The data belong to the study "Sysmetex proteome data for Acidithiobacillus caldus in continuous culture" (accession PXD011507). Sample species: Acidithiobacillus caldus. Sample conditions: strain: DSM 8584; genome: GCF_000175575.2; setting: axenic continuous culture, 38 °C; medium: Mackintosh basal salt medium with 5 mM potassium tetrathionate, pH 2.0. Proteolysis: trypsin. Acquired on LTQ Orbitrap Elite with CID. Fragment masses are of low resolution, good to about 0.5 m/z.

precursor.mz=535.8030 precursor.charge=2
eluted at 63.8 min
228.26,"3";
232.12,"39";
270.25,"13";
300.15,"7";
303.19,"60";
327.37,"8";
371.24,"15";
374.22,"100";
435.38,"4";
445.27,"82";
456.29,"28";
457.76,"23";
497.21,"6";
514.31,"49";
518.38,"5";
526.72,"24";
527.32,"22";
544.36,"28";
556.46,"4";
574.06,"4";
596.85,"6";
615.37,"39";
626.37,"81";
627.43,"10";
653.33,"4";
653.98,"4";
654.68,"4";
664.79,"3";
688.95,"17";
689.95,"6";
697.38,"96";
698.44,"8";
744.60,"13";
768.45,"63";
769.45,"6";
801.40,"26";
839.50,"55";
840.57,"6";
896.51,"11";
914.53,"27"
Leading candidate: [+43.0058]-LLGEAVAAAGR - 90%
Modified residues: carbamylation on the N-terminus | Elemental formula: C45H79N15O15 | Theoretical neutral mass: 1069.5880 Da | Error: +3.2 ppm | Precursor neutral mass: 1069.591 Da
Peaks accounted for: 232.12 y_2; 303.19 y_3; 374.22 y_4; 445.27 y_5; 544.36 y_6; 615.37 y_7; 744.60 y_8; 801.40 y_9; 914.53 y_10; 457.76 y_10²⁺; 270.25 b_2; 327.37 b_3; 456.29 b_4; 626.37 b_6; 697.38 b_7; 768.45 b_8; 839.50 b_9; 896.51 b_10; 526.72 p-H2O²⁺; 627.43 b_6+i; 698.44 b_7+i; 769.45 b_8+i; 840.57 b_9+i